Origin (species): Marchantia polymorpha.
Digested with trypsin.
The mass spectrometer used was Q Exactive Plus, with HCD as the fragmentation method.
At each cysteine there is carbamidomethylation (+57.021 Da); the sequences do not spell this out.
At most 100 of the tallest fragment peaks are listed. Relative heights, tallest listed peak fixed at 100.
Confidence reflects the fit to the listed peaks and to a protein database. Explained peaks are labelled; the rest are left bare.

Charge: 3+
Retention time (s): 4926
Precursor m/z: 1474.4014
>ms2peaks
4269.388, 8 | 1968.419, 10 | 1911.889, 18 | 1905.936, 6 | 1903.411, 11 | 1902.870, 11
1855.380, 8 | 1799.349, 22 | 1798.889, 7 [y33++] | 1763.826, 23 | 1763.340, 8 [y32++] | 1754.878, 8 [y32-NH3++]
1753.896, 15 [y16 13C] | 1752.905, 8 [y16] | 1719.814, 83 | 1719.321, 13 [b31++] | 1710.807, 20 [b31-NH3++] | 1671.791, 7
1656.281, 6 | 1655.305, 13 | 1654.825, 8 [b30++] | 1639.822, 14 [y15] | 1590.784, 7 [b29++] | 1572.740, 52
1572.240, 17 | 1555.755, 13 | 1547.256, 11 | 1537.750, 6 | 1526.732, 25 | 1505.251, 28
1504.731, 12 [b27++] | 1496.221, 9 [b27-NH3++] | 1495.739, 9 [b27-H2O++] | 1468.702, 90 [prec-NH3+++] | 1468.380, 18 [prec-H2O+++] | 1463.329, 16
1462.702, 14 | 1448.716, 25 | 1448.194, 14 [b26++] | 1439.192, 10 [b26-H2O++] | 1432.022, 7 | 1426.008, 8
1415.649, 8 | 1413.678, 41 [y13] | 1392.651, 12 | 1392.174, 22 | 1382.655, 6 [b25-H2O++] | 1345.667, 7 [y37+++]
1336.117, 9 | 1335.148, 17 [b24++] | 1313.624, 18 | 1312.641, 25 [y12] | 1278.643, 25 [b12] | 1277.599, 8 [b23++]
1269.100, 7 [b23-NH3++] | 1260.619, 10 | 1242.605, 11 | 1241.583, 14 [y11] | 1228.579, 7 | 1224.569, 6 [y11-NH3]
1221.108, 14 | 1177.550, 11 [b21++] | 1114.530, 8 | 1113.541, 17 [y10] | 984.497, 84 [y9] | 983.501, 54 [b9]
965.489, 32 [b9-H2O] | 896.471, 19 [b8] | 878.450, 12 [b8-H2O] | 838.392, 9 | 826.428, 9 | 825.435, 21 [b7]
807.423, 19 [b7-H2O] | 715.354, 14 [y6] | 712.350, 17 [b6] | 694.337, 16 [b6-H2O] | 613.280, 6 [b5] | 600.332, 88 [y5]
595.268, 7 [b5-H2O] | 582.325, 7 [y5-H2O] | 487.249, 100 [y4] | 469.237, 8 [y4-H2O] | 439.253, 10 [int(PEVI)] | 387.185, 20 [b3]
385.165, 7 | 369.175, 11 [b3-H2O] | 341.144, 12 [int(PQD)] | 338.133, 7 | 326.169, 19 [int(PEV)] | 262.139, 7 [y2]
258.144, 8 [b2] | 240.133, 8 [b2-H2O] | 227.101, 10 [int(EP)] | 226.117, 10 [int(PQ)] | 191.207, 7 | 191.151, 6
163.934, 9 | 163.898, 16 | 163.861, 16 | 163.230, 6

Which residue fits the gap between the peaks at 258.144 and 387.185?
The distance between the peaks is 129.041, which fits the residue mass of glutamate (E), 129.043.

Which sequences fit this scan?
EKEPEVIASPPTPPEQHDEKDTVDILLTAQEPTADLPQDK, probability 99%